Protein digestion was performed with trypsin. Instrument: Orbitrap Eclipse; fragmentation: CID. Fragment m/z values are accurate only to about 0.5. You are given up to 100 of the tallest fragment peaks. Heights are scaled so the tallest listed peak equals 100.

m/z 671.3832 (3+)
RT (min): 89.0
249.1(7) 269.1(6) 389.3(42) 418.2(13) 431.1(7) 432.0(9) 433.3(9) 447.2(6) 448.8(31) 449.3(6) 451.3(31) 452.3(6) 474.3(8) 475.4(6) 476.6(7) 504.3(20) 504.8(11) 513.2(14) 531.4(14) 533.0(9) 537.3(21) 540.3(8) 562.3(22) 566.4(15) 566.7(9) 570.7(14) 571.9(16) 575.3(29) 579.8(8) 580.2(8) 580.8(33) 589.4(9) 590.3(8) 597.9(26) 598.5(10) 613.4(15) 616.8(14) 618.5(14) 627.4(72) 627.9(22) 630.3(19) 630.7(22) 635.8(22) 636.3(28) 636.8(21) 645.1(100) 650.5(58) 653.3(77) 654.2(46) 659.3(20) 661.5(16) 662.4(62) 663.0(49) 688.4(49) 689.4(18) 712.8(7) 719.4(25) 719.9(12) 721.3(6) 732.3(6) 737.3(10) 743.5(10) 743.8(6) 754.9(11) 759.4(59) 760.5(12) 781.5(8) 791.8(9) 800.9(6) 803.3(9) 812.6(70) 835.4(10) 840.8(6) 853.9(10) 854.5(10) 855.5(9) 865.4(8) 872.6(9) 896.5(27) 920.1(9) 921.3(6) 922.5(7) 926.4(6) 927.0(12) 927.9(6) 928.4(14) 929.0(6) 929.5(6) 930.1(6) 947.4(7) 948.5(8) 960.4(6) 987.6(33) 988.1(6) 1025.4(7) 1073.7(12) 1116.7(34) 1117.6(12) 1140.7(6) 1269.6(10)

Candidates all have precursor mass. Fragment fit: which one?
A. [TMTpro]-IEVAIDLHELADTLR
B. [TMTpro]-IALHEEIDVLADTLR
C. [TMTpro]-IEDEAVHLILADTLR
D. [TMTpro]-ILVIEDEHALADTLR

D ([TMTpro]-ILVIEDEHALADTLR). Matched b and y ions: 10 for A, 11 for B, 11 for C and 24 for D.

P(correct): 0.99
Annotation: 389.3 = y_3, 504.3 = y_4, 575.3 = y_5, 688.4 = y_6, 759.4 = y_7, 896.5 = y_8, 448.8 = y_8^2, 513.2 = y_9^2, 1140.7 = y_10, 570.7 = y_10^2, 1269.6 = y_11, 418.2 = b_1, 531.4 = b_2, 743.5 = b_4, 872.6 = b_5, 987.6 = b_6, 1116.7 = b_7, 627.4 = b_8^2, 663.0 = b_9^2, 719.4 = b_10^2, 754.9 = b_11^2, 812.6 = b_12^2, 618.5 = b_8-18^2, 689.4 = y_6 13C, 760.5 = y_7 13C, 1117.6 = b_7 13C